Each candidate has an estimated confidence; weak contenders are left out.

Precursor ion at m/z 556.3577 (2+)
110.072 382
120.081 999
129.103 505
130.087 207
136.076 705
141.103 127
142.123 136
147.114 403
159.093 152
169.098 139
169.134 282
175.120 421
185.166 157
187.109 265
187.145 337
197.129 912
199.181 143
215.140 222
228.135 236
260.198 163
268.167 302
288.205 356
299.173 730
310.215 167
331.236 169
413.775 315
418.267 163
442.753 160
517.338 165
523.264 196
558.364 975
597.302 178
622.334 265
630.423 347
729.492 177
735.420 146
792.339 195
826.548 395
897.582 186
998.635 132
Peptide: ITAPVIVSLAK - almost certain
PTMs: none | Molecular formula: C52H94N12O14 | Intensity explained: 40% | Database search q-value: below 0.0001 | Neutral mass: 1110.701 Da | Order not shown by the fragments: L9-A10
Labelled peaks:
* 129.103 = y1-18
* 130.087 = y1-17
* 147.114 = y1
* 187.145 = a2
* 197.129 = b2-18
* 215.140 = b2
* 268.167 = b3-18
* 310.215 = int PVI
* 331.236 = y3
* 413.775 = y8^2+
* 418.267 = y4
* 517.338 = y5
* 630.423 = y6
* 729.492 = y7
* 826.548 = y8
* 897.582 = y9
* 998.635 = y10

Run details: Peptides were generated by digestion with trypsin. Fragment ions were generated by HCD.